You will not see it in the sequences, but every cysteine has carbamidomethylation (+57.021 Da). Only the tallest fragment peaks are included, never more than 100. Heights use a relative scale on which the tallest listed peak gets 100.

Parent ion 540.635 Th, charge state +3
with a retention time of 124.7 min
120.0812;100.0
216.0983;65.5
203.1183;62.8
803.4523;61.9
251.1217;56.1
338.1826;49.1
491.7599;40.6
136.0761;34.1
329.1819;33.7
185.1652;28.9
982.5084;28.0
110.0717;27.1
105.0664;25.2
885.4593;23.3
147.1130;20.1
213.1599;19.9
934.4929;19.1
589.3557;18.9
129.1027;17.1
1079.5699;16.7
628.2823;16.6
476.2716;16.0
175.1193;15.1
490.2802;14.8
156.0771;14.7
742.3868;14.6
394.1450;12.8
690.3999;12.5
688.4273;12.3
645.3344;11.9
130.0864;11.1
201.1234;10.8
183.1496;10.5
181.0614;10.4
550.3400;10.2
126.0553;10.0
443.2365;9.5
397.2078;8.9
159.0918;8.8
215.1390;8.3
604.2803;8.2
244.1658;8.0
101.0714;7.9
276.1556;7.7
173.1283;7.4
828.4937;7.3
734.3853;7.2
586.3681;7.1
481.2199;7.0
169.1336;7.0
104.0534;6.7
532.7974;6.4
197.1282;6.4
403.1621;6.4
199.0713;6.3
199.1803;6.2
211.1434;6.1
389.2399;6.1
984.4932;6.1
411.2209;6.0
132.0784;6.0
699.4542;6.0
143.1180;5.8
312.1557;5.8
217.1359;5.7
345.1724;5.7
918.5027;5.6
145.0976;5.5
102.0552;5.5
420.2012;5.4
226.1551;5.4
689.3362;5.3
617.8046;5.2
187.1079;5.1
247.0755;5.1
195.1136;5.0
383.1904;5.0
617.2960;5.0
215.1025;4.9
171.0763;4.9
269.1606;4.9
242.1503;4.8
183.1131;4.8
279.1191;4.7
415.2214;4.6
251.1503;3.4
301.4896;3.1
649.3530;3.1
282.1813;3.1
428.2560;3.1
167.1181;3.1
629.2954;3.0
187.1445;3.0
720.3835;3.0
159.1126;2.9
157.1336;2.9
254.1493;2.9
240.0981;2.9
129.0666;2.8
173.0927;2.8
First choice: SQLVLPPPVHVDYR (confidence 99%)
PTMs: none
Formula: C75H118N20O20
Calculated mass: 1618.8831 Da
Share of listed intensity explained: 30%
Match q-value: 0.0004
Source protein: General transcription factor IIH subunit 3 (GTF2H3, A0A8V1A6S6)
Organism: Gallus gallus
Order taken from the database: S1-Q2, P8-V9, H10-D12
Ion assignments: 101.07 -> immonium Q | 110.07 -> immonium H | 136.08 -> immonium Y | 175.12 -> y1 | 199.07 -> b2-NH3 | 216.10 -> b2 | 312.16 -> b3-NH3 | 329.18 -> b3 | 338.18 -> y2 | 345.17 -> y5++ | 411.22 -> b4-NH3 | 428.26 -> b4 | 443.24 -> y7++ | 491.76 -> y8++ | 645.33 -> internal-PPVHVD | 689.34 -> y5 | 885.46 -> y7 | 982.51 -> y8 | 1079.57 -> y9

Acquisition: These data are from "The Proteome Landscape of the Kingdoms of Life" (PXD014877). A survey of the proteomes of about 100 taxonomically diverse organisms from all kingdoms of life (bacteria, archaea, protists, fungi, plants, animals), measured with one standardized workflow using a microstructured chromatography column. Eukaryotic digests were split into 8 high-pH reversed-phase fractions, while prokaryotes were measured as single runs. The data are used to compare proteome composition across species and to train peptide property prediction. Recorded for this sample: organism: Gallus gallus; fraction: high-pH fraction 7. The sample was digested using trypsin. Mass spectrometer Q Exactive, fragmentation HCD.